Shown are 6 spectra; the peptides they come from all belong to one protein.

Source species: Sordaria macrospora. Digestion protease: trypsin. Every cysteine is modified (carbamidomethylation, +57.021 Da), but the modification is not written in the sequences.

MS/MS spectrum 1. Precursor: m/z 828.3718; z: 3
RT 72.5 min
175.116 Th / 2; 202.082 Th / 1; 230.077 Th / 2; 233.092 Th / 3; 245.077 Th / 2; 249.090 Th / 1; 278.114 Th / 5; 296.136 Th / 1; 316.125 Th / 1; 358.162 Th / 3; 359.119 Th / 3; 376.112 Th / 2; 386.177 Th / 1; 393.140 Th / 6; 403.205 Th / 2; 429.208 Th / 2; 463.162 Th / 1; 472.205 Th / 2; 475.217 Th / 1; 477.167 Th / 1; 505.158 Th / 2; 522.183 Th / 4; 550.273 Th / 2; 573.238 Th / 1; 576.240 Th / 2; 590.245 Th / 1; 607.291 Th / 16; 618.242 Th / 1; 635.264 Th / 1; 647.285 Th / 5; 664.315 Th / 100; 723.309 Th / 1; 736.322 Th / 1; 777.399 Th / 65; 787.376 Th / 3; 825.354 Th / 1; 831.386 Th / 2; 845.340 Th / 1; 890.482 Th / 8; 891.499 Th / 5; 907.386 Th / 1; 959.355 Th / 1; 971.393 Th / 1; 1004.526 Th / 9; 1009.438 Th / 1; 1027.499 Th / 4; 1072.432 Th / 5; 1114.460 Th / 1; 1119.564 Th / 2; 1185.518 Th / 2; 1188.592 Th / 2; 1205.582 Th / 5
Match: YNDELTM(ox)TFM(ox)SNNLIGGFNNR, 0.99
Fragment assignments: 175.116 (y1), 403.205 (y3), 550.273 (y4), 607.291 (y5), 664.315 (y6), 777.399 (y7), 890.482 (y8), 1004.526 (y9), 278.114 (b2), 393.140 (b3), 522.183 (b4), 635.264 (b5), 736.322 (b6), 386.177 (y3-NH3), 647.285 (y6-NH3), 376.112 (b3-NH3), 505.158 (b4-NH3), 618.242 (b5-NH3), 202.082 (internal SN), 230.077 (internal ND), 245.077 (internal DE), 249.090 (internal TM(ox)), 316.125 (internal SNN), 358.162 (internal DEL), 359.119 (internal NDE), 429.208 (internal SNNL), 463.162 (internal M(ox)SNN), 472.205 (internal NDEL)

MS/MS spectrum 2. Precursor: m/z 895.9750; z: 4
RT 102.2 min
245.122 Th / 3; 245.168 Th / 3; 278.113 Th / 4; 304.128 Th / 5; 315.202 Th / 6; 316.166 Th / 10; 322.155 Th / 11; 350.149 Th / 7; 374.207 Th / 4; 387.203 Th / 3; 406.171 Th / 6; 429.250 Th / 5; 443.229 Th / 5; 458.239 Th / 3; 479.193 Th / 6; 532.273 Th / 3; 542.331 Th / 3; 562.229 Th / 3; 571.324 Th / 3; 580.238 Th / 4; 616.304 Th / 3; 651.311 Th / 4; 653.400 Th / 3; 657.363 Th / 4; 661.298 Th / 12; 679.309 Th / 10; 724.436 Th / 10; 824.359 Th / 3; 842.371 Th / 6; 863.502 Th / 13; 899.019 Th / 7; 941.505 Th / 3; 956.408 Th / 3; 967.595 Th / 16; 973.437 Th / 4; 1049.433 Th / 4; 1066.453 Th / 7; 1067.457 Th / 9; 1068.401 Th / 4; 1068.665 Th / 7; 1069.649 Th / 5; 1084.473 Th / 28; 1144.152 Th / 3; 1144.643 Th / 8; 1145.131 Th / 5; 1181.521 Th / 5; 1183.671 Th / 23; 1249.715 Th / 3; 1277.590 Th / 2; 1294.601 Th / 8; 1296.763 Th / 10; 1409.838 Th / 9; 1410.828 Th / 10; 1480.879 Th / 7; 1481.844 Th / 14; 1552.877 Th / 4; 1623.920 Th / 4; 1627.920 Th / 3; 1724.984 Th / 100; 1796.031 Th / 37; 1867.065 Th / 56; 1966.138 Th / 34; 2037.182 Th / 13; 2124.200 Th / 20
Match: WYETVYNQPIYSAVAAPFALLDTPKLTNVAPK, 0.99
Fragment assignments: 315.202 (y3), 967.595 (y9), 1183.671 (y11), 1296.763 (y12), 1409.838 (y13), 1480.879 (y14), 1627.920 (y15), 1724.984 (y16), 1796.031 (y17), 1867.065 (y18), 1966.138 (y19), 2037.182 (y20), 2124.200 (y21), 1144.152 (y22²⁺), 350.149 (b2), 479.193 (b3), 580.238 (b4), 679.309 (b5), 842.371 (b6), 956.408 (b7), 1084.473 (b8), 1181.521 (b9), 1294.601 (b10), 724.436 (y7-H2O), 562.229 (b4-H2O), 661.298 (b5-H2O), 824.359 (b6-H2O), 1066.453 (b8-H2O), 1067.457 (b8-NH3), 1277.590 (b10-NH3), 322.155 (a2), 651.311 (a5), 278.113 (internal YN), 316.166 (internal APF), 374.207 (internal PIY), 387.203 (internal AAPF), 406.171 (internal YNQ), 429.250 (internal PFAL), 532.273 (internal PIYSA), 542.331 (internal PFALL), 653.400 (internal PKLTNV), 657.363 (internal PFALLD)

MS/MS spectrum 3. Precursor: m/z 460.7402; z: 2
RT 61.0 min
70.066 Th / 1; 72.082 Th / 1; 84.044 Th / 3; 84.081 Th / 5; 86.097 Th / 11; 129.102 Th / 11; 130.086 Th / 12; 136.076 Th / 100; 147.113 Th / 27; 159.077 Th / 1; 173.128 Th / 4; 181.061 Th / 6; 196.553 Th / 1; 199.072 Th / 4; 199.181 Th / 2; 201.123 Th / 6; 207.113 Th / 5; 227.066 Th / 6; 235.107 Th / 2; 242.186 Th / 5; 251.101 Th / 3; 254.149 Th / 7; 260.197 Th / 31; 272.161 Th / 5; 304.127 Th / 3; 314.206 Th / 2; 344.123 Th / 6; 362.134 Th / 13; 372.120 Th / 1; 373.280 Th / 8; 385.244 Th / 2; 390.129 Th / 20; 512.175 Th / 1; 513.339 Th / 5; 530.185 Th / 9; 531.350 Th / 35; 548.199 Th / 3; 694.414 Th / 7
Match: (pyro)-QDYASILK, 0.99
Fragment assignments: 147.113 (y1), 260.197 (y2), 373.280 (y3), 531.350 (y5), 694.414 (y6), 227.066 (b2), 390.129 (b3), 548.199 (b5), 129.102 (y1-H2O), 130.086 (y1-NH3), 242.186 (y2-H2O), 513.339 (y5-H2O), 372.120 (b3-H2O), 530.185 (b5-H2O), 84.044 (a1), 199.072 (a2), 362.134 (a3), 159.077 (internal AS), 173.128 (internal SI-CO), 201.123 (internal SI), 207.113 (internal YA-CO), 235.107 (internal YA), 254.149 (internal ASI-H2O), 272.161 (internal ASI), 314.206 (internal SIL), 385.244 (internal ASIL), 84.081 (K-NH3 immonium), 86.097 (L/I immonium), 136.076 (Y immonium)

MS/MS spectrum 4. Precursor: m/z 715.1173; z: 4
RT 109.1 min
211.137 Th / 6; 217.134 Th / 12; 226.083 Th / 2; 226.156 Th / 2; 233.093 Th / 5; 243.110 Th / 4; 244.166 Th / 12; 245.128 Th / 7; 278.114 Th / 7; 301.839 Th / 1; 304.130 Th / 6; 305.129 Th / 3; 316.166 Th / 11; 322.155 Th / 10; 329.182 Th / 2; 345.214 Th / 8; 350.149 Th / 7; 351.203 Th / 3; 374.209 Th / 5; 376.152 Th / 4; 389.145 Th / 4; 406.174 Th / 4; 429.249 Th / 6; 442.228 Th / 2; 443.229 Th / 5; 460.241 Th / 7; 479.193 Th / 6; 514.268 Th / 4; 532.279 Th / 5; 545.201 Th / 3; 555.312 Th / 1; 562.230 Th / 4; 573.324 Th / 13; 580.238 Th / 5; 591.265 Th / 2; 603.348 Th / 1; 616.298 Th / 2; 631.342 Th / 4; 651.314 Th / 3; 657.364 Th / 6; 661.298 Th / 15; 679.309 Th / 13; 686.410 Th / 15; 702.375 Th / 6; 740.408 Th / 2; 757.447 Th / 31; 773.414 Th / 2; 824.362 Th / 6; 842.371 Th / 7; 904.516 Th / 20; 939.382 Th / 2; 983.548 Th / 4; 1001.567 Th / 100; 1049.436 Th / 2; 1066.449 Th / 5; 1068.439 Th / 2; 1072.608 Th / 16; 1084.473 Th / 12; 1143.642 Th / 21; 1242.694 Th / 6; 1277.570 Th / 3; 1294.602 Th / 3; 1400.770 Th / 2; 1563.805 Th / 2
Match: WYETVYNQPIYSAVAAPFALLDTPK, 0.99
Fragment assignments: 244.166 (y2), 345.214 (y3), 460.241 (y4), 573.324 (y5), 686.410 (y6), 757.447 (y7), 904.516 (y8), 1001.567 (y9), 1072.608 (y10), 1143.642 (y11), 1400.770 (y14), 350.149 (b2), 479.193 (b3), 580.238 (b4), 679.309 (b5), 842.371 (b6), 1084.473 (b8), 1294.602 (b10), 226.156 (y2-H2O), 442.228 (y4-H2O), 555.312 (y5-H2O), 983.548 (y9-H2O), 773.414 (y15-H2O²⁺), 562.230 (b4-H2O), 661.298 (b5-H2O), 824.362 (b6-H2O), 939.382 (b7-NH3), 322.155 (a2), 651.314 (a5), 217.134 (internal PF-CO), 243.110 (internal NQ), 245.128 (internal PF), 278.114 (internal YN), 316.166 (internal APF), 329.182 (internal SAVA), 374.209 (internal PIY), 406.174 (internal YNQ), 429.249 (internal PFAL), 532.279 (internal PIYSA), 631.342 (internal PIYSAV), 657.364 (internal PFALLD)

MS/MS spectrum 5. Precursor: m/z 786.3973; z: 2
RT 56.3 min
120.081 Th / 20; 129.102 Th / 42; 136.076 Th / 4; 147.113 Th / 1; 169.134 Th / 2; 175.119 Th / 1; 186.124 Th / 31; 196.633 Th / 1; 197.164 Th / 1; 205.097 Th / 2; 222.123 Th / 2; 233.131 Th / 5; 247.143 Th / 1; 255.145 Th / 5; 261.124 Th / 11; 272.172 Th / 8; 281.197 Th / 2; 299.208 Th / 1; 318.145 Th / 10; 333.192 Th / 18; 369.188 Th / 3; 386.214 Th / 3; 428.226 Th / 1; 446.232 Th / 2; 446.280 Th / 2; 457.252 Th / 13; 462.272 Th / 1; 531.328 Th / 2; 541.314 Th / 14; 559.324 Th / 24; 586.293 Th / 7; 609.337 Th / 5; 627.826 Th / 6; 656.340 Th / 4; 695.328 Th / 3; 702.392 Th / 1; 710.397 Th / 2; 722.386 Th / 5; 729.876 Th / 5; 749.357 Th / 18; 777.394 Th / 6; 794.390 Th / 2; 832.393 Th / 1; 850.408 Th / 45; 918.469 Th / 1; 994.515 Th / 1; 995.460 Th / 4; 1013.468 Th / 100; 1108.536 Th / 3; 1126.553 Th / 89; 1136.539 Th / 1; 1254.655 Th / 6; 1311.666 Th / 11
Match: (ac)-AFGKLYTYEANPR, 0.99
Fragment assignments: 175.119 (y1), 272.172 (y2), 386.214 (y3), 457.252 (y4), 586.293 (y5), 749.357 (y6), 850.408 (y7), 1013.468 (y8), 1126.553 (y9), 1254.655 (y10), 627.826 (y10²⁺), 1311.666 (y11), 656.340 (y11²⁺), 729.876 (y12²⁺), 261.124 (b2), 318.145 (b3), 559.324 (b5), 722.386 (b6), 255.145 (y2-NH3), 369.188 (y3-NH3), 832.393 (y7-H2O), 995.460 (y8-H2O), 1108.536 (y9-H2O), 428.226 (b4-H2O), 541.314 (b5-H2O), 233.131 (a2), 531.328 (a5), 777.394 (precursor-H2O²⁺), 186.124 (internal GK), 205.097 (internal FG), 299.208 (internal GKL), 333.192 (internal FGK), 446.280 (internal FGKL), 462.272 (internal GKLY), 120.081 (F immonium), 136.076 (Y immonium)

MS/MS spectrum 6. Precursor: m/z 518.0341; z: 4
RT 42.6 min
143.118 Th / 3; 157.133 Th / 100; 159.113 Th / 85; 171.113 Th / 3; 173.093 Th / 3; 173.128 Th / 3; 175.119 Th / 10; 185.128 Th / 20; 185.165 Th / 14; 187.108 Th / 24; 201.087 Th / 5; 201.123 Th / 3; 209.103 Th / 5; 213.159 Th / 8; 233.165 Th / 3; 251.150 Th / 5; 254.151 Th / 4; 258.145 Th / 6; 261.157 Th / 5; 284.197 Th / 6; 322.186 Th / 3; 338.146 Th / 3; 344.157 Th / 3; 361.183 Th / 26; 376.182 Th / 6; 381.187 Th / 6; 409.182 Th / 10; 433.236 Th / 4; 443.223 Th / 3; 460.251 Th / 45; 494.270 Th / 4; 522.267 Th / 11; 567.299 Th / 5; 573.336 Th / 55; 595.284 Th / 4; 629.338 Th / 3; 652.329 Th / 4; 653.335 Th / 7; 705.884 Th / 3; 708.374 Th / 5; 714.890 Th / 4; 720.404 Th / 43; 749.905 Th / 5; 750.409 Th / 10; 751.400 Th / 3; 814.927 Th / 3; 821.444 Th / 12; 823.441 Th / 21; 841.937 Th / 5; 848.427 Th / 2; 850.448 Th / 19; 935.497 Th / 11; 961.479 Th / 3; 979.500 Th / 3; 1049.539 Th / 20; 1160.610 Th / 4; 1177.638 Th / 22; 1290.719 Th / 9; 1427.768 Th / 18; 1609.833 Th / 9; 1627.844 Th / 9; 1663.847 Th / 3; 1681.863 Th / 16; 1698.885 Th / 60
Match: AISVAEAHLKNNTFLVGER, 0.99
Fragment assignments: 175.119 (y1), 361.183 (y3), 460.251 (y4), 573.336 (y5), 720.404 (y6), 821.444 (y7), 935.497 (y8), 1049.539 (y9), 1177.638 (y10), 1290.719 (y11), 1427.768 (y12), 749.905 (y13²⁺), 1627.844 (y14), 1698.885 (y15), 185.128 (b2), 344.157 (y3-NH3), 443.223 (y4-NH3), 1160.610 (y10-NH3), 705.884 (y12-NH3²⁺), 1609.833 (y14-H2O), 1681.863 (y15-NH3), 254.151 (b3-H2O), 157.133 (a2), 143.118 (internal VA-CO), 159.113 (internal SV-CO), 171.113 (internal VA), 173.093 (internal AE-CO), 173.128 (internal IS-CO), 187.108 (internal SV), 201.087 (internal AE), 201.123 (internal IS), 209.103 (internal AH), 251.150 (internal HL), 258.145 (internal SVA), 322.186 (internal AHL), 338.146 (internal EAH), 409.182 (internal AEAH)
Another precursor seems to contribute: VLAVLYDGGK (2+), giving 213.159 (b2), 261.157 (y3), 284.197 (b3), 376.182 (y4), 652.329 (y6), 751.400 (y7)

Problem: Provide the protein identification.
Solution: Uncharacterized protein (SMACR_02671, A0A8S9A356).

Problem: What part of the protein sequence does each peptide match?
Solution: AFGKLYTYEANPR (2-14), QDYASILK (88-95), AISVAEAHLKNNTFLVGER (136-154), WYETVYNQPIYSAVAAPFALLDTPK (188-212), WYETVYNQPIYSAVAAPFALLDTPKLTNVAPK (188-219), YNDELTMTFMSNNLIGGFNNR (294-314).

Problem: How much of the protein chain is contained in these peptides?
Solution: Of the 403 residues in the protein, the peptides cover 93, or 23%.